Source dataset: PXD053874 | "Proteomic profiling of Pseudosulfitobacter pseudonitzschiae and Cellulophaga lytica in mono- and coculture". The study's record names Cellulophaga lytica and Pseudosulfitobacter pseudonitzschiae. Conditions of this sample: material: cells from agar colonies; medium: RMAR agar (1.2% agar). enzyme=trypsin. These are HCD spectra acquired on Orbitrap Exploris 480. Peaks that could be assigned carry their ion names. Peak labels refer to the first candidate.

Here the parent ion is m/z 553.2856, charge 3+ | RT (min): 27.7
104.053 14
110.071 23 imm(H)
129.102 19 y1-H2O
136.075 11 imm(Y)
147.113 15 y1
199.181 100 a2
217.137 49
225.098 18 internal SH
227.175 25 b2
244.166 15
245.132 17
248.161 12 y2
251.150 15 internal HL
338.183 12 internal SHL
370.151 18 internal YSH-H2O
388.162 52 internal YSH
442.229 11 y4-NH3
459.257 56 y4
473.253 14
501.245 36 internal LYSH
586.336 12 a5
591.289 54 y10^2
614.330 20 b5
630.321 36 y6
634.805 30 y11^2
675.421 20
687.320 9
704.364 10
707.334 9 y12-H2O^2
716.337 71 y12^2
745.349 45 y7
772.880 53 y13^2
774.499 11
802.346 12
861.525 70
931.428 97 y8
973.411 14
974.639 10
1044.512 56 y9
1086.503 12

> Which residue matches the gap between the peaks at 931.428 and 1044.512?
The spacing of 113.084 matches leucine or isoleucine (L/I), whose residue mass is 113.084.

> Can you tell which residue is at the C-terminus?
The residue is lysine (K).

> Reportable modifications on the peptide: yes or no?
The answer is no.

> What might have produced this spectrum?
ILYSHLWDGNPNTK (0.99)

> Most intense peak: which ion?
m/z 199.181: a2, the first 2 residues (IL), charge 1+, minus CO.